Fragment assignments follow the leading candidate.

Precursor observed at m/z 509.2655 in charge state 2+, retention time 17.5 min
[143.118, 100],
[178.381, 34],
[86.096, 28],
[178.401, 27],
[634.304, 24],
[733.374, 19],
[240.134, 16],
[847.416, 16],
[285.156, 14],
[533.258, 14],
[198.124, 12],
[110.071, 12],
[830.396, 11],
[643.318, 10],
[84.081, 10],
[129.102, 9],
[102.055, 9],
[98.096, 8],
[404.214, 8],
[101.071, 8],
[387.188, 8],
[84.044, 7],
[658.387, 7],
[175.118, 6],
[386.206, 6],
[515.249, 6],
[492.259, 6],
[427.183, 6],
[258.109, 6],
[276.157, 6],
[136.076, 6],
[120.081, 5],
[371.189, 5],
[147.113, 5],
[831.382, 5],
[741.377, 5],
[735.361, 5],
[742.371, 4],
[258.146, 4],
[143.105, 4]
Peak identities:
147.113: y1 +K
276.157: y2 +E
404.214: y3 +Q
533.258: y4 +E
634.304: y5 +T
733.374: y6 +V
847.416: y7 +N
285.156: b2 +(+57.02)-LN
742.371: b6
129.102: y1-H2O
258.146: y2-H2O
386.206: y3-H2O
387.188: y3-NH3
515.249: y4-H2O
830.396: y7-NH3
143.118: a1
258.109: EQ internal
84.044: immonium E-H2O
84.081: immonium K-NH3
86.096: immonium L/I
101.071: immonium Q
102.055: immonium E
Peptide: (+57.02)-LNVTEQEK, 90%
Mods: carbamidomethylation on the N-terminus
Formula: C42H72N12O17
Monoisotopic mass: 1016.5138 Da
Precursor error: +2.6 ppm
From protein: Alpha-enolase (ENO1, P06733)
Taxon: Homo sapiens
Residues whose order the peaks leave open: none

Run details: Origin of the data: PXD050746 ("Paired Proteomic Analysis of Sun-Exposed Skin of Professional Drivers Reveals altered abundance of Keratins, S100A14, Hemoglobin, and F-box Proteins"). The sample was sourced from Homo sapiens. Sample conditions: material: facial skin (microdermabrasion sample). For digestion, trypsin was used. Instrument used: Orbitrap Fusion Lumos. Fragmentation used: HCD.